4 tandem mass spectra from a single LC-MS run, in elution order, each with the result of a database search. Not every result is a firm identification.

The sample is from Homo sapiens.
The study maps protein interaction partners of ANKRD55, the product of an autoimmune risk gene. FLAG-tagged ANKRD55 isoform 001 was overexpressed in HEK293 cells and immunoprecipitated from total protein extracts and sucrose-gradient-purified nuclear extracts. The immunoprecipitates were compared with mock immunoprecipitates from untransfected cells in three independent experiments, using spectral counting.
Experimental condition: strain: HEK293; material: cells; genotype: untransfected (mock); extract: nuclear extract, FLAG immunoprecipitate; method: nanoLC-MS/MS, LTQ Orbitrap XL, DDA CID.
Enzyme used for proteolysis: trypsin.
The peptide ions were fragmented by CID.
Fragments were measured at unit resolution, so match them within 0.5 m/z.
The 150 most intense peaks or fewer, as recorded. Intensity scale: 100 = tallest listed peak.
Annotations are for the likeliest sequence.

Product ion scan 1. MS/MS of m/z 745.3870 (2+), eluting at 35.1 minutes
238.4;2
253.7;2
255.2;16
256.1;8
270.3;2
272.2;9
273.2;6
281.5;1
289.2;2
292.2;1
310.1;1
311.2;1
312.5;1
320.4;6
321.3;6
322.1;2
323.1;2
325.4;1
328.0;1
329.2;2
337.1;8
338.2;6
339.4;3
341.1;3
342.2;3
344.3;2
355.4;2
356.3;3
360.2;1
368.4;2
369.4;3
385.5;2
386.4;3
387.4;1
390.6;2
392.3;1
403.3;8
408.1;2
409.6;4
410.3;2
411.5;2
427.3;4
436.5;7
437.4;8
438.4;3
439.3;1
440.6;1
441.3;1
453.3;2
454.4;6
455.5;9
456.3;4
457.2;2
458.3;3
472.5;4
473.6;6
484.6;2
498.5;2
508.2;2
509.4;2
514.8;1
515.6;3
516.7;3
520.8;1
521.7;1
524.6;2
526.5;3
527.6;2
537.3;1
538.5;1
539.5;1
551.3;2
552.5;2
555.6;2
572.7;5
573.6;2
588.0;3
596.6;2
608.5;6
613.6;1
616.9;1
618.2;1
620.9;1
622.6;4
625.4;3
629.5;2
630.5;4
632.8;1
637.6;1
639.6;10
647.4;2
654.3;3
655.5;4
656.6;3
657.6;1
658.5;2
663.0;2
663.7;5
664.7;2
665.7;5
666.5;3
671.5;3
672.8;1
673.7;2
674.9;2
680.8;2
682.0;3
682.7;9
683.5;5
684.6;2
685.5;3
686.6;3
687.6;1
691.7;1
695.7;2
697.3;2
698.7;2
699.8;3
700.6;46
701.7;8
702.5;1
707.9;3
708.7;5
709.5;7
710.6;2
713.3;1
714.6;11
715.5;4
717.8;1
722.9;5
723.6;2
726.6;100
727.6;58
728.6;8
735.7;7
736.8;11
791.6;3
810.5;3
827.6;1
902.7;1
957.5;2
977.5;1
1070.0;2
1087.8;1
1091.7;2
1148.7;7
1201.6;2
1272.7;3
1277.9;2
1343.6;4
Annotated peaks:
272.2 → y3-NH3
342.2 → b3
403.3 → y4
639.6 → y11 2+
791.6 → y7
1091.7 → y9
1148.7 → y10
1272.7 → b11
1343.6 → b12
Top candidate: VLEGNE[+57.0215]QFINAAK
Match confidence: less likely, 35%
Alternatives: another sequence or form - more likely than not, 65%
Precursor neutral mass: 1488.759 Da

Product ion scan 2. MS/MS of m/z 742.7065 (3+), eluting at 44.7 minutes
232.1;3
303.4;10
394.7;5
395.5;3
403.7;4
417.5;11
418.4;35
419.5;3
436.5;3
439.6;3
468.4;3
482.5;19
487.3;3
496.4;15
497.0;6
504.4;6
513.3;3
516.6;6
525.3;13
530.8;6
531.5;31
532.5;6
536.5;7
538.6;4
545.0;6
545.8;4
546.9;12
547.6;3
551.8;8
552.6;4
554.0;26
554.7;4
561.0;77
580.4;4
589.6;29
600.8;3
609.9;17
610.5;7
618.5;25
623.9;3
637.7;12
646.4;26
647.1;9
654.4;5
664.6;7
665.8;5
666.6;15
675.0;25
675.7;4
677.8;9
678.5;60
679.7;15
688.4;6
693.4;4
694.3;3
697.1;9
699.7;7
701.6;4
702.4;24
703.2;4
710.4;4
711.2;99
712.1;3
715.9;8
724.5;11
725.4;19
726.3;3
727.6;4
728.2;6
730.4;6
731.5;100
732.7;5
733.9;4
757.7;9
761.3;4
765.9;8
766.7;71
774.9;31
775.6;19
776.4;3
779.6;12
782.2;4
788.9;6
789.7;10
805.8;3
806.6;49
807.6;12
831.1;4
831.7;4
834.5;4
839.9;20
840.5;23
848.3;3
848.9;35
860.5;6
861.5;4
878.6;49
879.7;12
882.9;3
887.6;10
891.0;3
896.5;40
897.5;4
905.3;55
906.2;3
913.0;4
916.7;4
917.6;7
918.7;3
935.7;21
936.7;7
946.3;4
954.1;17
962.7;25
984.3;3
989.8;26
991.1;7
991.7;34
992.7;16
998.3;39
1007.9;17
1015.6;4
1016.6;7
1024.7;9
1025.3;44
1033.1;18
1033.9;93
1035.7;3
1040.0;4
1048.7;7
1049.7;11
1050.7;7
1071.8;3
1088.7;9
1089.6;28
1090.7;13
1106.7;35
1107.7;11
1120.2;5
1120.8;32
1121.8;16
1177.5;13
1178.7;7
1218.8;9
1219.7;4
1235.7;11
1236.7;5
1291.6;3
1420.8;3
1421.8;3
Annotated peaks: none made
Top candidate: no confident match
Precursor neutral mass: 2225.098 Da

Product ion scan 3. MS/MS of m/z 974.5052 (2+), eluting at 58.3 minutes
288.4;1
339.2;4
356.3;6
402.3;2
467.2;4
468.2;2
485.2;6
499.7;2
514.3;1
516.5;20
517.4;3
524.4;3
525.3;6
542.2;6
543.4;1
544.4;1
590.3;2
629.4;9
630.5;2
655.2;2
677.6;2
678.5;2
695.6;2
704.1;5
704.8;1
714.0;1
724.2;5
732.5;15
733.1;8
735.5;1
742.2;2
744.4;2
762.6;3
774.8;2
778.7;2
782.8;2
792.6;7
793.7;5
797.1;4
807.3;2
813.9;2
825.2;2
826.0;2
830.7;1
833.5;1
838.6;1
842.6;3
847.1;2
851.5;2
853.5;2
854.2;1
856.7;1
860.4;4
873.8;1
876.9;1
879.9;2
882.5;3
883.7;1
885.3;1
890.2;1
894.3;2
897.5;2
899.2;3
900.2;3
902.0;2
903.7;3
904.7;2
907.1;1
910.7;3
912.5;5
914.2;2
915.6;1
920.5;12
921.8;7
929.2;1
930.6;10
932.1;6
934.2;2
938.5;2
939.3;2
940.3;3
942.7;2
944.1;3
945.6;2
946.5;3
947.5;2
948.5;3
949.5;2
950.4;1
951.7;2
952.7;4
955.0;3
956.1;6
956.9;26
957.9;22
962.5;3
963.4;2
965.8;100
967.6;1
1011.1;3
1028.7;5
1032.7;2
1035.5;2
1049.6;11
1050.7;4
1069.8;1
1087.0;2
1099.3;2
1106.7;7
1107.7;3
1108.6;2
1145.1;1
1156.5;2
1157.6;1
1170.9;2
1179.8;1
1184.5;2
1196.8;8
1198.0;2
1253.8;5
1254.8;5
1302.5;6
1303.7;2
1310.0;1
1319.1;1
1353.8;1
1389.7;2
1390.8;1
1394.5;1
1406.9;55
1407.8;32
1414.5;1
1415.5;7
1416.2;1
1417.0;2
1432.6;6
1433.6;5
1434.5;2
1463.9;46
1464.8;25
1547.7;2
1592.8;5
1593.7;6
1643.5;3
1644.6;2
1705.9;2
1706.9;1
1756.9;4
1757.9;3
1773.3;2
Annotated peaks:
339.2 → b3-NH3
356.3 → b3
467.2 → b4-H2O
468.2 → b4-H2O isotope
485.2 → b4
516.5 → y4
517.4 → y4 isotope
629.4 → y5
630.5 → y5 isotope
695.6 → b6
732.5 → y11 2+
792.6 → y6
793.7 → y6 isotope
797.1 → y12 2+
842.6 → b7
853.5 → y13 2+
903.7 → y7-NH3
904.7 → y7-NH3 isotope
910.7 → y14 2+
920.5 → y7
965.8 → precursor-H2O 2+
1028.7 → b8
1106.7 → y8
1107.7 → y8 isotope
1253.8 → y9
1254.8 → y9 isotope
1463.9 → y11
1464.8 → y11 isotope
1592.8 → y12
1593.7 → y12 isotope
1756.9 → b14-NH3
1757.9 → b14-NH3 isotope
Top candidate: QNLEPLFE[+57.0215]QYINNLR
Match confidence: less likely, 30%
Alternatives: QNLE[+57.0215]PLFEQYINNLR - less likely, 20%; another sequence or form - about even, 50%
The site of the modification is ambiguous.
Precursor neutral mass: 1946.996 Da

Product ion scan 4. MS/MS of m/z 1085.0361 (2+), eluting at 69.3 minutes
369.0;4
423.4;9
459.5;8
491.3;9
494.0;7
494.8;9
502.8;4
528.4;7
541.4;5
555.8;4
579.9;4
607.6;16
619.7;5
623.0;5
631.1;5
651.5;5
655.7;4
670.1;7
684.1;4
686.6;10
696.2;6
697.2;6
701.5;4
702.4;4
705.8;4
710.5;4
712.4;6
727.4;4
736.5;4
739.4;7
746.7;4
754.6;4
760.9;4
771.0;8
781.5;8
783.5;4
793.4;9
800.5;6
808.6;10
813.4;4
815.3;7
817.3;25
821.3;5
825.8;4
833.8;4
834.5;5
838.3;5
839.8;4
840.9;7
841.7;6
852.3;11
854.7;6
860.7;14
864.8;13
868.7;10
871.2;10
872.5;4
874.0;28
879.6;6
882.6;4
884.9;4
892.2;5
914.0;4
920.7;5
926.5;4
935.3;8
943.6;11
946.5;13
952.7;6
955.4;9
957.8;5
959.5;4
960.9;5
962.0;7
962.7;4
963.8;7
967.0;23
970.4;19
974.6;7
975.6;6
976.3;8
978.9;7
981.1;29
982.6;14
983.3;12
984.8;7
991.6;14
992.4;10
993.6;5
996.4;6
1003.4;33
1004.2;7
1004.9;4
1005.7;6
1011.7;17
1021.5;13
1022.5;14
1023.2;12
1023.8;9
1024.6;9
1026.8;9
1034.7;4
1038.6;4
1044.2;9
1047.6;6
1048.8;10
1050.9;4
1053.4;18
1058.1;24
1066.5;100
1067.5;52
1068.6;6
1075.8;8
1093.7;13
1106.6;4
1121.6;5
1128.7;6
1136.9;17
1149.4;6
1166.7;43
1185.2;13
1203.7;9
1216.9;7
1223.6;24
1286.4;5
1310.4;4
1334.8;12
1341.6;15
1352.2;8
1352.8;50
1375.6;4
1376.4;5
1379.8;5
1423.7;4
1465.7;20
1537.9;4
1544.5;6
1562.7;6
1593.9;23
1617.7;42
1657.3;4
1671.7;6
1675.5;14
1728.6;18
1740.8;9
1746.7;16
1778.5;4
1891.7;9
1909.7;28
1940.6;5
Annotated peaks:
423.4 → y3
607.6 → y5
793.4 → y6
817.3 → b7
871.2 → y14 2+
946.5 → b8
1223.6 → y10
1352.8 → y11
1465.7 → y12
1562.7 → b13
1593.9 → y13
1728.6 → b15-H2O
1740.8 → y14
1746.7 → b15
1891.7 → b16-H2O
1909.7 → b16
Top candidate: ADLEM[+15.9949]QIESLTEE[+57.0215]LAYLK
Match confidence: about even, 50%
Alternatives: ADLEM[+15.9949]QIE[+57.0215]SLTEELAYLK - less likely, 15%; ADLEM[+15.9949]QIESLTE[+57.0215]ELAYLK - less likely, 10%; another sequence or form - less likely, 25%
The site of the modification is ambiguous.
Precursor neutral mass: 2168.058 Da